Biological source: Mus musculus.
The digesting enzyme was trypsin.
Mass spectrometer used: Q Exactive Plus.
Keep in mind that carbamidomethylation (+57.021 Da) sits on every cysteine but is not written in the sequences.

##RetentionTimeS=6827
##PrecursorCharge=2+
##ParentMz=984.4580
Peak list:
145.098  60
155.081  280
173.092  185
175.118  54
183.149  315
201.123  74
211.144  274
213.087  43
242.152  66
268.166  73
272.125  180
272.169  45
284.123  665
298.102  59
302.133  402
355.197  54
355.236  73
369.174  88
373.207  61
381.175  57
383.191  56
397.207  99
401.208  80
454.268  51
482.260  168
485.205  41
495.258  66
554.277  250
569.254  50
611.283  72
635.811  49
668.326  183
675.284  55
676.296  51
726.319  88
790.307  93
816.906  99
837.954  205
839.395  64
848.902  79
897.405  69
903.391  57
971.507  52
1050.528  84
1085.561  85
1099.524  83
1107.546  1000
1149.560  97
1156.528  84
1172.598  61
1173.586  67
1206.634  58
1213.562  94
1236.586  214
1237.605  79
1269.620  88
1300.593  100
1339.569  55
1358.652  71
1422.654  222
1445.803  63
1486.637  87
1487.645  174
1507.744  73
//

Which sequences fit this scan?
VGDPLGESGGPVLDFM(+15.99)SM(+15.99)K [0.99]

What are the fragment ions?
y14-CH4SO = 1422.654, y12-CH4SO = 1236.586, b7 = 668.326, b3 = 272.125, b5 = 482.260, y12 = 1300.593, y11-CH4SO = 1149.560, y11 = 1213.562, y6 = 790.307, b4 = 369.174, y14 = 1486.637, y10 = 1156.528, y9 = 1099.524, y16^2 = 848.902, y5-CH4SO = 611.283, y17-H2O^2 = 897.405, y7-CH4SO = 839.395, y7 = 903.391, y3 = 381.175, y5 = 675.284, a5 = 454.268

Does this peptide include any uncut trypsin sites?
None.

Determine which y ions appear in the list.
y3, y5, y6, y7, y9, y10, y11, y12, y14 and y16.

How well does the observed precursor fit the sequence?
We calculate m/z 984.4581, so the error is -0.1 ppm.